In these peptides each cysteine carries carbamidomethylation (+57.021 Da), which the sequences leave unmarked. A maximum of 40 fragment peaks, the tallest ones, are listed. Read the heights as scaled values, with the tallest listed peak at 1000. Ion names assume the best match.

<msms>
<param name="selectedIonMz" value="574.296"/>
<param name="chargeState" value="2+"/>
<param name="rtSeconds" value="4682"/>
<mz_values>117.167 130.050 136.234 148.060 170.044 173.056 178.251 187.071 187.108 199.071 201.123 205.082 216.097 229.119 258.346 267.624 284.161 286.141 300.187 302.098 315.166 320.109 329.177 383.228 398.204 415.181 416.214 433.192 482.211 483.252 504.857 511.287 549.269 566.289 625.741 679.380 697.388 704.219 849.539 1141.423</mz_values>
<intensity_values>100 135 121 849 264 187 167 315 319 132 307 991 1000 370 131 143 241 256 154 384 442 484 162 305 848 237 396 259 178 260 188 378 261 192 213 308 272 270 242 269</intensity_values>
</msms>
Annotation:
ion	m/z
y1 +E	148.060
y2 +G	205.082
y3 +D	320.109
y4 +L	433.192
b2 +SQ	216.097
b3 +V	315.166
b4 +T	416.214
y1-H2O	130.050
y2-H2O	187.071
y3-H2O	302.098
y4-H2O	415.181
b2-NH3	199.071
b4-H2O	398.204
b5-H2O	511.287
b7-H2O	697.388
DG internal	173.056
SV internal	187.108
VT internal	201.123
LD internal	229.119
LDG internal	286.141
Putative peptide: SQVTISVLDGE (99%)
PTMs: none
Molecular formula: C48H82N12O20
Calculated mass: 1146.5768 Da
Bond coverage: 7 of 10

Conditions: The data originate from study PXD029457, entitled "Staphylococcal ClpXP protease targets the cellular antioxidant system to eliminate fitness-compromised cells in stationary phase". Organism(s): Staphylococcus aureus. The protease used was trypsin. The instrument was Orbitrap Fusion Lumos.